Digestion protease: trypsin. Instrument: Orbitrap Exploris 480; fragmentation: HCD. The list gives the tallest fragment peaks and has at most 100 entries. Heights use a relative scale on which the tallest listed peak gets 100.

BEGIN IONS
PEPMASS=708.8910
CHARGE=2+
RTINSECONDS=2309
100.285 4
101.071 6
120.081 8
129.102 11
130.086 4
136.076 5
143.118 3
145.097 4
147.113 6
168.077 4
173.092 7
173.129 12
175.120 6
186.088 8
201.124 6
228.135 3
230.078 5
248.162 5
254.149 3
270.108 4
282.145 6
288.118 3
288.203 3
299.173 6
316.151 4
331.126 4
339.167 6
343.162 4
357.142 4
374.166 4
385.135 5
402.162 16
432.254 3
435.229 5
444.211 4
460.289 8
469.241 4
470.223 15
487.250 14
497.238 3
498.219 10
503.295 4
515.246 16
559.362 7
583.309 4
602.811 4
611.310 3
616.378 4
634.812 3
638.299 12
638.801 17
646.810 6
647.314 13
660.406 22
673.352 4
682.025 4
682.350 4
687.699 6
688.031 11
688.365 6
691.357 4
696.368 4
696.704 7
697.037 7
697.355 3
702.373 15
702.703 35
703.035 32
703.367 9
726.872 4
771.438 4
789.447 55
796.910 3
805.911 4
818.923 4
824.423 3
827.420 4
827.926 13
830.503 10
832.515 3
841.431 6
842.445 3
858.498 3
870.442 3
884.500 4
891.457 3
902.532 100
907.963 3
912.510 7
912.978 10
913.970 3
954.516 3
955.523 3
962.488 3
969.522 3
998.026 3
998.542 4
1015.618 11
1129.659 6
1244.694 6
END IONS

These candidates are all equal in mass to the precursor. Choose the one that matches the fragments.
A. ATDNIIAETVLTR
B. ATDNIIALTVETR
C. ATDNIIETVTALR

Option: C; peptide: ATDNIIETVTALR.

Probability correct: 99%
Fragment assignments: 902.53: y8+, 789.45: y7+, 660.41: y6+, 515.25: b5+, 402.16: b4+, 487.25: a5+, 1015.62: y9+, 498.22: b5-NH3+, 460.29: y4+, 559.36: y5+, 173.09: b2+, 175.12: y1+, 1244.69: y11+, 1129.66: y10+, 385.14: b4-NH3+, 145.10: a2+, 343.16: internal DNI, 444.21: internal TDNI, 270.11: b3-H2O+, 331.13: internal TDN, 771.44: y7-H2O+, 374.17: a4+, 288.20: y2+, 611.31: b6-NH3+, 288.12: b3+, 497.24: b5-H2O+